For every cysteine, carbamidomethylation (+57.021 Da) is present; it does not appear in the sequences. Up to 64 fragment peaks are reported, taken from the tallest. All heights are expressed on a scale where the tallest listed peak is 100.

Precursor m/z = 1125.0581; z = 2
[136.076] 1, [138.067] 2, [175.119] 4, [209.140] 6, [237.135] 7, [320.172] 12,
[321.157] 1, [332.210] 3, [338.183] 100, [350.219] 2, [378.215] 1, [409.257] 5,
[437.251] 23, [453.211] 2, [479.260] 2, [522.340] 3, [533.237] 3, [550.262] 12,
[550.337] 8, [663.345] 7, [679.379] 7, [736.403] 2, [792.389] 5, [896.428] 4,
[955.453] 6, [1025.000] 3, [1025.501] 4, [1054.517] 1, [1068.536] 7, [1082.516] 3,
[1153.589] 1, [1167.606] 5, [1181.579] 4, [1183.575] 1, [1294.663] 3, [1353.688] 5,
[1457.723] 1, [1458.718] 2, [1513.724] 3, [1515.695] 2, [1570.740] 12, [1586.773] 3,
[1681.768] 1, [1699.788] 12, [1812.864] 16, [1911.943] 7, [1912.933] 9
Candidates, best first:
  SLHVLEGCWVLYELPN[+0.9840]YR (75%)
  other (25%)
Neutral mass: 2248.102 Da
Explained peaks:
ion	m/z
y1	175.12
y3	453.21
y4	550.26
y5	663.35
y6	792.39
y7	955.45
y8	1068.54
y9	1167.61
y10	1353.69
y11	1513.72
y12	1570.74
y13	1699.79
y14	1812.86
y16(2+)	1025.00
b3	338.18
b4	437.25
b5	550.34
b6	679.38
b7	736.40
b8	896.43
b9	1082.52
b10	1181.58
b11	1294.66
b12	1457.72
b13	1586.77
b16	1911.94
y2-NH3	321.16
y4-NH3	533.24
y13-H2O	1681.77
b3-H2O	320.17
a4	409.26
a5	522.34
a9	1054.52
a10	1153.59
int(HV-CO)	209.14
int(HV)	237.14
int(LHV)	350.22
int(HVLE)	479.26
Y immonium	136.08
y16(2+)+i	1025.50
b12+i	1458.72
b16+i	1912.93

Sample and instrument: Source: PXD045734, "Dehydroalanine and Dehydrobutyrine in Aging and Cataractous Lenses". Source organism: Homo sapiens. Experimental condition: material: lens fiber cells; extract: urea-insoluble fraction. Protease for the digest: trypsin. The instrument was Q Exactive, and the fragmentation method was HCD.